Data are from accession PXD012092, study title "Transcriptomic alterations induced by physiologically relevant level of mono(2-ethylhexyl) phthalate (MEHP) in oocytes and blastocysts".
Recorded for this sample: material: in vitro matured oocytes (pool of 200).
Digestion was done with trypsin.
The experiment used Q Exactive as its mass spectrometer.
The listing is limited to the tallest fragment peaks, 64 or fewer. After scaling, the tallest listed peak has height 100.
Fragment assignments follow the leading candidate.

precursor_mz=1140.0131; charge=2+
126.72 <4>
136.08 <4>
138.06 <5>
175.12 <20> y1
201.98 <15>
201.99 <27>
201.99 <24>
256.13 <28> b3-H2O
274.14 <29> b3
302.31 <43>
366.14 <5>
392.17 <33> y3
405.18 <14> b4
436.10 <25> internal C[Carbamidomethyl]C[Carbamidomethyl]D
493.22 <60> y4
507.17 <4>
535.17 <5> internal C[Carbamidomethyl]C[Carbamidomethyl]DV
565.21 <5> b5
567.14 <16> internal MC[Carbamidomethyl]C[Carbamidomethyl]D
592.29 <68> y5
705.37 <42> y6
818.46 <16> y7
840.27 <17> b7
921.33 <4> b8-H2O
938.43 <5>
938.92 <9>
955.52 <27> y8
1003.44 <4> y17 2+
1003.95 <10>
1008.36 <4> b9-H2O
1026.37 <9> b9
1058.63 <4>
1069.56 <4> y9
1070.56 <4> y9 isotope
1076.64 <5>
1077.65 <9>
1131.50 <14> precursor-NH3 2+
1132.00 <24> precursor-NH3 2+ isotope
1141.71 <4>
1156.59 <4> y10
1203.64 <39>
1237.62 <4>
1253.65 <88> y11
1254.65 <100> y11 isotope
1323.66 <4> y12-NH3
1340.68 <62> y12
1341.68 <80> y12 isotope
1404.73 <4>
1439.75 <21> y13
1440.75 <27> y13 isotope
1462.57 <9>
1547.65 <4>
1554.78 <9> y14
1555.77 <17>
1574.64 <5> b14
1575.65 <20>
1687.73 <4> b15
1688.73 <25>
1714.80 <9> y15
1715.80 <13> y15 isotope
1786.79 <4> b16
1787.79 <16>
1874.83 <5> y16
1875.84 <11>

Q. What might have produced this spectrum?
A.
1. SSVMC[Carbamidomethyl]C[Carbamidomethyl]DVSPSNHLIVTGC[Carbamidomethyl]R, probability 0.99

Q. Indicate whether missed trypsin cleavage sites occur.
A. Missed cleavages: none.

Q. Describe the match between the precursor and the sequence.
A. Since the calculated m/z is 1140.0054, the error works out to +6.7 ppm.

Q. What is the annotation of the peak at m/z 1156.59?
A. m/z 1156.59 is assigned as y10, that is, the last 10 residues (SNHLIVTGCR), charge 1+.